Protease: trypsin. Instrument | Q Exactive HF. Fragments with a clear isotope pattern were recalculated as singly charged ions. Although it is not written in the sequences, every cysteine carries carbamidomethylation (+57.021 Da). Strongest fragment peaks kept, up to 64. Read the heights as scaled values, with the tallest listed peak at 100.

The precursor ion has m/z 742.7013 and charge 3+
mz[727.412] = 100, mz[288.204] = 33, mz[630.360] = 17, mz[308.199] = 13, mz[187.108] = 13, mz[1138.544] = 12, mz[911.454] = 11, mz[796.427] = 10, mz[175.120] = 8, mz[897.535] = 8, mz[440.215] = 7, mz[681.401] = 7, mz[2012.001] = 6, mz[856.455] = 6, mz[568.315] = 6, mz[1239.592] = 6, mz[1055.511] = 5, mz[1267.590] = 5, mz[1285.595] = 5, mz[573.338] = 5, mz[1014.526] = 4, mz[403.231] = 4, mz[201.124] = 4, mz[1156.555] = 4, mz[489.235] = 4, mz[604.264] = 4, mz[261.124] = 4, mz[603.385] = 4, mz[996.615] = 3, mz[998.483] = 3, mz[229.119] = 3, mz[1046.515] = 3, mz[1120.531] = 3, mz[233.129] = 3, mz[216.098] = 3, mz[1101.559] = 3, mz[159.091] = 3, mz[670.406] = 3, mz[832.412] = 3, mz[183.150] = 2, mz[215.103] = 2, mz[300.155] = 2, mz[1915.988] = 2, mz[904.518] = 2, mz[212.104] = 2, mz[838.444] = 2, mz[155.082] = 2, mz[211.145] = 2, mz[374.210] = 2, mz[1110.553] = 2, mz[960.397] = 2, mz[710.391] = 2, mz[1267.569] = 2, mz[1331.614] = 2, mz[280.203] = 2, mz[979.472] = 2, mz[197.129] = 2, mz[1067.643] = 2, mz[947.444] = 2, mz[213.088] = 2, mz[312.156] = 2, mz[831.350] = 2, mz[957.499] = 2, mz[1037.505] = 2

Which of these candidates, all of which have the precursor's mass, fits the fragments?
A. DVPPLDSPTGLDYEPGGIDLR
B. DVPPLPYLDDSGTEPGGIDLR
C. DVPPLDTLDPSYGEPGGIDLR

B, that is, DVPPLPYLDDSGTEPGGIDLR. b and y ions matched: 11 for A, 14 for B and 10 for C.

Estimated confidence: 99%
Fragment ions:
* 155.082 = internal PG
* 175.120 = y1+
* 183.150 = internal PL-CO
* 187.108 = a2+
* 197.129 = internal VP
* 201.124 = internal LD-CO
* 211.145 = internal PL
* 212.104 = internal PGG
* 215.103 = b2+
* 229.119 = internal LD
* 233.129 = internal PY-CO
* 261.124 = internal PY
* 288.204 = y2+
* 308.199 = internal PPL
* 312.156 = b3+
* 374.210 = internal LPY
* 403.231 = y3+
* 440.215 = internal PGGID
* 489.235 = internal PYLD
* 568.315 = internal PPLPY
* 573.338 = y5+
* 604.264 = internal PYLDD
* 630.360 = y6+
* 681.401 = internal PPLPYL
* 710.391 = y7-NH3+
* 727.412 = y7+
* 838.444 = y8-H2O+
* 856.455 = y8+
* 957.499 = y9+
* 1014.526 = y10+
* 1101.559 = y11+
* 1331.614 = y13+
* 2012.001 = y19+